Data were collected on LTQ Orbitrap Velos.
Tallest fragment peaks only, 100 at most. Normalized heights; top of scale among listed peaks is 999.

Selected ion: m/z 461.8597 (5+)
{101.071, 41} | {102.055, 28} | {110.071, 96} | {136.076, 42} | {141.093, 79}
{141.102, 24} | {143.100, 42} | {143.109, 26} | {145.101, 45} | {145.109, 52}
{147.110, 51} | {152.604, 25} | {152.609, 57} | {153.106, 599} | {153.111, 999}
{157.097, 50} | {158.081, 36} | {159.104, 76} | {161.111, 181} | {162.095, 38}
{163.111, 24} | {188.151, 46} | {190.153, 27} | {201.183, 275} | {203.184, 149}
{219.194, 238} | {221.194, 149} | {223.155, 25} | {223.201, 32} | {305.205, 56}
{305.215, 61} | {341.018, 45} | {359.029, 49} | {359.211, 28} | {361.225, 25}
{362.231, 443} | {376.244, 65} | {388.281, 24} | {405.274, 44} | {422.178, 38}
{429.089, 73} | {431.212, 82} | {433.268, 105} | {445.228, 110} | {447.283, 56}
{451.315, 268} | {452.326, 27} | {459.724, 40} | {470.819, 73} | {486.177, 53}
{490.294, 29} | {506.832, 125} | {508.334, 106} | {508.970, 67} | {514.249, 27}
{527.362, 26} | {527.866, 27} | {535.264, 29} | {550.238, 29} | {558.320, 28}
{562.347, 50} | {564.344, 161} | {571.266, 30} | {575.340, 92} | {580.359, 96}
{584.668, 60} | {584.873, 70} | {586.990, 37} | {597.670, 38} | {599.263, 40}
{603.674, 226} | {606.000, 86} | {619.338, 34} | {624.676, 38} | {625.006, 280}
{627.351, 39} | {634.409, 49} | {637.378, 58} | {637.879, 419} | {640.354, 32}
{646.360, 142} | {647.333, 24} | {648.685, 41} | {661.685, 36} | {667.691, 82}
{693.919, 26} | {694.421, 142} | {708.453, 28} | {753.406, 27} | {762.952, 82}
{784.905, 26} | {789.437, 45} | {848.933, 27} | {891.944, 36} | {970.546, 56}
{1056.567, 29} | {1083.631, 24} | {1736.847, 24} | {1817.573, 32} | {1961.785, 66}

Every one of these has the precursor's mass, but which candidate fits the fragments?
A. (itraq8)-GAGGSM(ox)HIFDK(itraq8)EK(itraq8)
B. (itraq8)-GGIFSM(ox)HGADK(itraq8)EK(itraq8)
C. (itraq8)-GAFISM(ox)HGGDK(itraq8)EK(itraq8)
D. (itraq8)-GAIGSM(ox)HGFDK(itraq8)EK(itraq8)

A
b and y ions with a match: 16 for A, 7 for B, 9 for C and 11 for D.

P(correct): 99%
Fragment assignments:
m/z 451.315: y1+
m/z 580.359: y2+
m/z 506.832: y3++
m/z 564.344: y4++
m/z 637.879: y5++
m/z 694.421: y6++
m/z 762.952: y7++
m/z 508.970: y7+++
m/z 586.990: y9+++
m/z 606.000: y10+++
m/z 625.006: y11+++
m/z 648.685: y12+++
m/z 362.231: b1+
m/z 433.268: b2+
m/z 490.294: b3+
m/z 459.724: b7++
m/z 562.347: y2-H2O+
m/z 405.274: a2+
m/z 102.055: immonium E
m/z 110.071: immonium H
m/z 305.215: tag ion
m/z 452.326: y1+ M+1